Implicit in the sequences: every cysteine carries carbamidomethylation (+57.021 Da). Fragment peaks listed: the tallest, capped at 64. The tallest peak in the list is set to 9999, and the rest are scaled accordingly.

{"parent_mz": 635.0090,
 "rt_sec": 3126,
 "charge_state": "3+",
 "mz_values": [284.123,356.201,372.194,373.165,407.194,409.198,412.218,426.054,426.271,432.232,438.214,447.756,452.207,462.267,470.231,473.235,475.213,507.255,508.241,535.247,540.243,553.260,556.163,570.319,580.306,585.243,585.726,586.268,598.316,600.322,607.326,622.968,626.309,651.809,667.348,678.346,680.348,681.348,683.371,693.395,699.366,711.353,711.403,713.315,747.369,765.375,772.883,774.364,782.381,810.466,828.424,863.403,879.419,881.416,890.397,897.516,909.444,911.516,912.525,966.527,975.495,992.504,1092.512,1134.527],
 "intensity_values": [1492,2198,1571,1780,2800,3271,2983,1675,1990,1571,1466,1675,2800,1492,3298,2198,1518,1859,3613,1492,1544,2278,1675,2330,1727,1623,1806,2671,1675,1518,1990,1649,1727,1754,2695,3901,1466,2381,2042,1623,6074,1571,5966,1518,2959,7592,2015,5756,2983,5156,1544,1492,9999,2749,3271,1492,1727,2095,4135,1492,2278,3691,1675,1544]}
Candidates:
- LLKPGDSVTLNSGLTEMK | high, 90%
Mods: none
Chemical formula: C82H143N21O28S
Monoisotopic mass: 1902.0132 Da
Precursor error: -4.2 ppm
Intensity explained: 32%
Bond coverage: 8 of 17
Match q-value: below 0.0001
Order not fixed by the main ion series: L1-S7, G13-L14, E16-K18
Annotated peaks:
b7^2+ 356.201
y3 407.194
y4 508.241
y6 678.346
b7-H2O 693.395
b7 711.403
y7-H2O 747.369
y7 765.375
b8 810.466
y8 879.419
b9 911.516
y9 992.504

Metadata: The peptides result from digestion with trypsin. Measured on timsTOF Pro.